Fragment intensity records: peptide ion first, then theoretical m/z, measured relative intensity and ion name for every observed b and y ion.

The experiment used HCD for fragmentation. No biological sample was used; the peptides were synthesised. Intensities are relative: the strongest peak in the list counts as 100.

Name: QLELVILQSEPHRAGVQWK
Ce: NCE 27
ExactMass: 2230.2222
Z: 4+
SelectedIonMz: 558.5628
masses: [147.113, 242.150, 474.913, 484.277, 512.607, 539.799, 583.345, 604.320, 647.836, 696.429, 711.865, 768.408, 824.950, 844.479, 874.484]
heights: [15, 13, 7, 7, 23, 38, 29, 17, 84, 17, 100, 77, 18, 10, 7]
label: ["y1", "b2", "y12³⁺", "b4", "y13³⁺", "y9²⁺", "b5", "y10²⁺", "y11²⁺", "b6", "y12²⁺", "y13²⁺", "y14²⁺", "y7", "y15²⁺"]

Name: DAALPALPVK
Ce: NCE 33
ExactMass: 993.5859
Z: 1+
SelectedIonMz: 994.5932
masses: [147.113, 187.071, 246.181, 258.108, 343.234, 371.193, 456.318, 468.245, 527.355, 539.282, 624.408, 652.366, 737.492, 749.419, 808.529, 879.566]
heights: [15, 11, 6, 68, 100, 41, 21, 12, 2, 39, 68, 14, 6, 1, 3, 4]
label: ["y1", "b2", "y2", "b3", "y3", "b4", "y4", "b5", "y5", "b6", "y6", "b7", "y7", "b8", "y8", "y9"]

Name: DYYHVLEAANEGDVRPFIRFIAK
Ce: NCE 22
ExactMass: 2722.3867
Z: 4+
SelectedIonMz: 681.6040
masses: [147.113, 279.098, 416.264, 442.161, 496.230, 531.748, 554.642, 578.321, 579.220, 588.770, 602.000, 645.015, 682.709, 709.917, 715.732, 761.418, 774.438, 791.372, 831.460, 859.768, 866.978, 920.415, 991.452, 1062.489]
heights: [15, 13, 11, 6, 16, 20, 15, 27, 13, 7, 11, 14, 100, 58, 12, 30, 27, 11, 51, 14, 11, 19, 21, 13]
label: ["y1", "b2", "y10³⁺", "b3", "b8²⁺", "b9²⁺", "y14³⁺", "y15³⁺", "b4", "b10²⁺", "y16³⁺", "y17³⁺", "y18³⁺", "y12²⁺", "y19³⁺", "y20³⁺", "y13²⁺", "b6", "y14²⁺", "b22³⁺", "y15²⁺", "b7", "b8", "b9"]

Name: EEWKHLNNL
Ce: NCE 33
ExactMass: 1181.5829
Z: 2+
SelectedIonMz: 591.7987
masses: [132.102, 246.145, 259.092, 360.188, 369.716, 412.208, 445.172, 462.756, 469.230, 526.251, 573.267, 610.331, 710.326, 738.426, 823.410, 924.505, 937.453, 1051.496]
heights: [31, 71, 92, 32, 5, 12, 9, 50, 29, 60, 30, 100, 19, 85, 69, 94, 43, 22]
label: ["y1", "y2", "b2", "y3", "y6²⁺", "b6²⁺", "b3", "y7²⁺", "b7²⁺", "b8²⁺", "b4", "y5", "b5", "y6", "b6", "y7", "b7", "b8"]

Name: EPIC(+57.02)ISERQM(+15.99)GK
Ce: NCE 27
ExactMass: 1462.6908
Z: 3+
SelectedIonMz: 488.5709
masses: [147.113, 204.134, 227.103, 318.168, 351.170, 382.690, 426.206, 479.228, 482.748, 562.763, 619.305, 635.329, 667.831, 764.372, 851.404, 964.488]
heights: [2, 1, 1, 1, 1, 2, 40, 1, 40, 100, 35, 1, 2, 1, 4, 1]
label: ["y1", "y2", "b2", "y5²⁺", "y3", "y6²⁺", "y7²⁺", "y4", "y8²⁺", "y9²⁺", "y10²⁺", "y5", "y11²⁺", "y6", "y7", "y8"]

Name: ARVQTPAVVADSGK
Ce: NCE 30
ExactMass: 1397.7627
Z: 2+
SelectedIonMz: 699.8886
masses: [147.113, 204.134, 228.146, 291.166, 327.214, 362.709, 406.193, 412.243, 455.272, 461.777, 477.230, 497.296, 556.320, 576.299, 675.367, 724.410, 823.478, 843.457, 922.547, 944.505, 993.584, 1072.563, 1108.611, 1171.632, 1195.643, 1252.664]
heights: [25, 37, 3, 99, 2, 5, 33, 13, 5, 16, 46, 4, 16, 32, 7, 21, 71, 24, 50, 9, 33, 2, 100, 6, 27, 22]
label: ["y1", "y2", "b2", "y3", "b3", "b7²⁺", "y4", "b8²⁺", "b4", "b9²⁺", "y5", "b10²⁺", "b5", "y6", "y7", "b7", "b8", "y9", "b9", "y10", "b10", "y11", "b11", "y12", "b12", "b13"]

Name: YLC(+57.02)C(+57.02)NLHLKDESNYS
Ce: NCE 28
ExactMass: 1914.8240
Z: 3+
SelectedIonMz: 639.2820
masses: [106.050, 269.113, 277.155, 421.680, 437.185, 603.293, 659.308, 723.829, 767.345, 820.346, 824.366, 876.888, 961.402, 1074.486, 1092.496, 1202.581]
heights: [20, 87, 100, 7, 32, 10, 10, 18, 36, 89, 77, 30, 16, 12, 17, 8]
label: ["y1", "y2", "b2", "y7²⁺", "b3", "y10²⁺", "b10²⁺", "b11²⁺", "b12²⁺", "y13²⁺", "b13²⁺", "y14²⁺", "b7", "b8", "y9", "b9"]

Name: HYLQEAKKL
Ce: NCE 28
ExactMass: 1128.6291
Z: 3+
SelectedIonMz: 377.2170
masses: [132.102, 194.650, 230.168, 260.197, 271.640, 294.689, 301.130, 336.161, 358.719, 388.292, 414.214, 415.261, 435.727, 459.329, 496.792, 499.775, 542.272, 588.372, 671.315, 716.430, 742.352, 829.514, 870.447]
heights: [13, 1, 31, 41, 6, 1, 100, 1, 3, 22, 60, 6, 1, 26, 9, 12, 33, 22, 19, 17, 11, 3, 4]
label: ["y1", "y3²⁺", "y4²⁺", "y2", "b4²⁺", "y5²⁺", "b2", "b5²⁺", "y6²⁺", "y3", "b3", "y7²⁺", "b7²⁺", "y4", "y8²⁺", "b8²⁺", "b4", "y5", "b5", "y6", "b6", "y7", "b7"]

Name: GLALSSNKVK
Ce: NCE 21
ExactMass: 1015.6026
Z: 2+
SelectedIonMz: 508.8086
masses: [147.113, 171.113, 242.150, 246.181, 355.234, 374.276, 388.237, 423.756, 442.266, 488.319, 575.351, 662.383, 771.436, 775.467, 846.504, 870.504]
heights: [38, 35, 68, 8, 17, 4, 24, 100, 9, 6, 30, 96, 8, 36, 38, 34]
label: ["y1", "b2", "b3", "y2", "b4", "y3", "y7²⁺", "y8²⁺", "b5", "y4", "y5", "y6", "b8", "y7", "y8", "b9"]

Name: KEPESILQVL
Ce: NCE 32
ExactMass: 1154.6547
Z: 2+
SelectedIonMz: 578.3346
masses: [132.102, 231.170, 258.145, 342.682, 359.229, 399.224, 463.253, 484.240, 512.787, 571.272, 684.356, 797.440, 898.524, 925.499, 1024.567]
heights: [36, 65, 8, 4, 3, 20, 7, 7, 3, 14, 100, 59, 4, 100, 12]
label: ["y1", "y2", "b2", "b6²⁺", "y3", "b7²⁺", "b8²⁺", "b4", "b9²⁺", "b5", "b6", "b7", "y8", "b8", "b9"]

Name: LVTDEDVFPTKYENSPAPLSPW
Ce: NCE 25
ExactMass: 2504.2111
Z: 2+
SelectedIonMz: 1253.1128
masses: [205.097, 213.160, 302.150, 314.207, 389.182, 429.234, 558.277, 599.319, 670.356, 673.304, 745.370, 767.409, 772.372, 854.441, 869.912, 918.439, 919.441, 953.957, 968.484, 1002.483, 1016.494, 1059.026, 1097.526, 1102.542, 1117.541, 1260.589, 1388.684, 1408.699, 1489.732, 1537.742, 1586.785, 1651.785, 1733.853, 1738.817, 1906.907]
heights: [3, 1, 100, 1, 33, 1, 2, 51, 2, 9, 1, 15, 13, 6, 1, 1, 17, 5, 3, 2, 1, 5, 1, 15, 2, 1, 1, 1, 1, 2, 12, 2, 3, 3, 4]
label: ["y1", "b2", "y2", "b3", "y3", "b4", "b5", "y5", "y6", "b6", "y13²⁺", "y7", "b7", "y8", "b15²⁺", "b16²⁺", "b8", "b17²⁺", "y9", "b18²⁺", "b9", "b19²⁺", "y10", "b20²⁺", "b10", "y11", "y12", "b12", "y13", "b13", "y14", "b14", "y15", "b15", "b17"]

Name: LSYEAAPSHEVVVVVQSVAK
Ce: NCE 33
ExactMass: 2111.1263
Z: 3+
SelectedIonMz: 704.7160
masses: [147.113, 159.113, 201.123, 218.150, 317.218, 404.250, 478.727, 493.229, 532.309, 543.249, 564.266, 592.783, 631.377, 635.304, 642.317, 647.380, 690.896, 730.446, 739.422, 774.941, 810.459, 829.514, 874.981, 928.583, 956.512, 1000.028, 1027.651, 1085.490, 1156.694, 1184.558, 1283.627, 1293.753, 1380.785, 1382.695, 1477.837]
heights: [18, 1, 57, 37, 11, 29, 3, 13, 27, 6, 4, 5, 52, 8, 3, 30, 9, 55, 100, 47, 67, 49, 39, 43, 35, 39, 28, 5, 20, 6, 8, 5, 5, 4, 17]
label: ["y1", "y3²⁺", "b2", "y2", "y3", "y4", "b9²⁺", "b4", "y5", "b10²⁺", "b5", "b11²⁺", "y6", "b6", "b12²⁺", "y12²⁺", "y13²⁺", "y7", "y14²⁺", "y15²⁺", "y16²⁺", "y8", "y17²⁺", "y9", "y18²⁺", "y19²⁺", "y10", "b10", "y11", "b11", "b12", "y12", "y13", "b13", "y14"]

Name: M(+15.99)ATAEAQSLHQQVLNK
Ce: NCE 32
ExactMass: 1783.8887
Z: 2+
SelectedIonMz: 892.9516
masses: [147.113, 219.080, 261.156, 320.127, 374.240, 391.165, 473.308, 520.207, 591.244, 601.367, 633.352, 656.801, 706.335, 719.303, 729.425, 733.392, 783.915, 819.434, 866.484, 919.419, 979.568, 1056.478, 1066.600, 1184.536, 1194.659, 1265.696, 1312.595, 1394.739, 1411.663, 1465.776, 1524.748, 1566.823]
heights: [16, 100, 75, 31, 54, 15, 22, 23, 12, 18, 12, 10, 7, 7, 26, 16, 32, 10, 53, 4, 15, 10, 46, 7, 25, 55, 12, 27, 18, 25, 8, 11]
label: ["y1", "b2", "y2", "b3", "y3", "b4", "y4", "b5", "b6", "y5", "y11²⁺", "b12²⁺", "b13²⁺", "b7", "y6", "y13²⁺", "y14²⁺", "y15²⁺", "y7", "b9", "y8", "b10", "y9", "b11", "y10", "y11", "b12", "y12", "b13", "y13", "b14", "y14"]

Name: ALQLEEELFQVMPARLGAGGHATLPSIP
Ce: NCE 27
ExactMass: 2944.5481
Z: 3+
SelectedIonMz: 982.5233
masses: [116.071, 185.128, 229.155, 313.187, 413.239, 426.271, 555.314, 684.356, 757.926, 813.399, 823.446, 926.483, 937.009, 1010.543, 1196.128, 1201.610, 1260.649, 1267.165, 1300.678, 1317.191, 1359.208, 1415.750]
heights: [100, 18, 7, 57, 35, 20, 19, 6, 19, 17, 25, 22, 11, 9, 11, 19, 24, 33, 11, 10, 11, 27]
label: ["y1", "b2", "y2", "b3", "y4", "b4", "b5", "b6", "y16²⁺", "b7", "y17²⁺", "b8", "y19²⁺", "y20²⁺", "y23²⁺", "b10", "y24²⁺", "b24²⁺", "b11", "y25²⁺", "b26²⁺", "b27²⁺"]